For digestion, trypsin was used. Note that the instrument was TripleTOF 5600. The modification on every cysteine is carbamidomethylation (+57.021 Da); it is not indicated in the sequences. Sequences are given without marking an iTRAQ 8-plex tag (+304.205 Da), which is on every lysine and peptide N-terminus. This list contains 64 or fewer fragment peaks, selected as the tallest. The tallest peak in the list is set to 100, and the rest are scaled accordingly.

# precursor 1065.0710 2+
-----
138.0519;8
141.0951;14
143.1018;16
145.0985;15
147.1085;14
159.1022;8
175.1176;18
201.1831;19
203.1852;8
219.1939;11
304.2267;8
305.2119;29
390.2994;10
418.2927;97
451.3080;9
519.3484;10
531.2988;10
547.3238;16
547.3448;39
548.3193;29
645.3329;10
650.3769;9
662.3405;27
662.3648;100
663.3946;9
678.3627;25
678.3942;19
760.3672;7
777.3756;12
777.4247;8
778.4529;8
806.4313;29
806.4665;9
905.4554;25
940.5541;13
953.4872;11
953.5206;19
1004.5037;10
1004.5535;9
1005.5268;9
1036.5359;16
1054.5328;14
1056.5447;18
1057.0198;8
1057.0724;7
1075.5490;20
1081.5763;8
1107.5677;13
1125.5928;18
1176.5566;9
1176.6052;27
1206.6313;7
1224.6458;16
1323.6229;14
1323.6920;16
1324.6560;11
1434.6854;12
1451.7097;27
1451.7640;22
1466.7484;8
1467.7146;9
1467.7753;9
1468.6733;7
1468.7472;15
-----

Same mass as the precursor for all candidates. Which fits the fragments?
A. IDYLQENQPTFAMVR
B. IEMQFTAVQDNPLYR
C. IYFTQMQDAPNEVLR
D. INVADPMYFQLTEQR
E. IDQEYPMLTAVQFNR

B - IEMQFTAVQDNPLYR.

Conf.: very strong, 99%
Explained peaks:
y1 175.1176
cleaved tag 305.2119
a1 390.2994
b1 418.2927
a2 519.3484
y4-17 531.2988
b2 547.3448
y4 548.3193
y5-17 645.3329
a3 650.3769
y11(2+) 662.3405
y5 662.3648
y6-17 760.3672
y6 777.3756
b4 806.4313
y7 905.4554
b5 953.5206
y8 1004.5037
b6-18 1036.5359
precursor-17(2+) 1056.5447
y9 1075.5490
b7-18 1107.5677
b7 1125.5928
y10 1176.6052
b8-18 1206.6313
b8 1224.6458
y11 1323.6920
y12-17 1434.6854
y12 1451.7097